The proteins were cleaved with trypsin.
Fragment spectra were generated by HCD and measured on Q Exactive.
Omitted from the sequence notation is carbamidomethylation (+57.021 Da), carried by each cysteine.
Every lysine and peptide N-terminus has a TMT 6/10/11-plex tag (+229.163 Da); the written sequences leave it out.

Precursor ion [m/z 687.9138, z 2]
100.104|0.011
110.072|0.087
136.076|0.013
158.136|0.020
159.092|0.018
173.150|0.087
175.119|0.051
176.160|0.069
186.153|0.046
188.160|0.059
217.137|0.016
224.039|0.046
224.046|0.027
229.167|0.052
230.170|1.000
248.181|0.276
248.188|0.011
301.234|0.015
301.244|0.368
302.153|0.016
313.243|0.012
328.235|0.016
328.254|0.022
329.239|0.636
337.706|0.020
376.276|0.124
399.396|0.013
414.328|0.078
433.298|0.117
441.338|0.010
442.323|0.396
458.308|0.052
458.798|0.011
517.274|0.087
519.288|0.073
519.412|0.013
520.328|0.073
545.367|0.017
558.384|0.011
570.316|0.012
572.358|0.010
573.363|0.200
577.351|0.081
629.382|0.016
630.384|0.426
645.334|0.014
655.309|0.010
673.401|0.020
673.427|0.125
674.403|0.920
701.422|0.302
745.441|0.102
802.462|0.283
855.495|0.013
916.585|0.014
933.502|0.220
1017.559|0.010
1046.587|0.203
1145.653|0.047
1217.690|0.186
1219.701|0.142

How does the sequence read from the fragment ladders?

The precursor is at m/z 687.9138, its charge is 2+, and its neutral mass is 1373.813 Da.

Take water plus a proton (19.018) as the start and read the y series from the C-terminus:
y1 376.276: +357.258 = K(+229.16)
y2 433.298: +57.022 = G
y3 520.328: +87.030 = S
y4 577.351: +57.023 = G
y5 674.403: +97.052 = P
y6 745.441: +71.038 = A
y7 802.462: +57.021 = G
y8 933.502: +131.040 = M
y9 1046.587: +113.085 = L/I
From: last y ion; to: whole peptide (MH+); difference: 328.23 = V with the terminal +229.16

We read the b series from the N-terminus, starting from a proton (1.007):
b1 329.239: +328.232 = V with the terminal +229.16
b2 442.323: +113.084 = L/I
b3 573.363: +131.040 = M
b4 630.384: +57.021 = G
b5 701.422: +71.038 = A
b7 855.495: +154.073 = perhaps G + P (order unknown)
Gap from the last b ion to MH+ - H2O: 501.31 = an unresolved gap

The peptide VIMGAPGSGK is the match, with a theoretical mass of 1373.811 Da. The masses do not tell L from I, so that choice is not read from the ladders.

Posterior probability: 99%
Peak identities: 230.17 = tag ion, 301.24 = a1, 302.15 = int. IMG, 329.24 = b1, 337.71 = y5(2+), 376.28 = y1, 414.33 = a2, 433.30 = y2, 442.32 = b2, 520.33 = y3, 545.37 = a3, 573.36 = b3, 577.35 = y4, 630.38 = b4, 673.43 = a5, 674.40 = y5, 701.42 = b5, 745.44 = y6, 802.46 = y7, 855.50 = b7, 933.50 = y8, 1046.59 = y9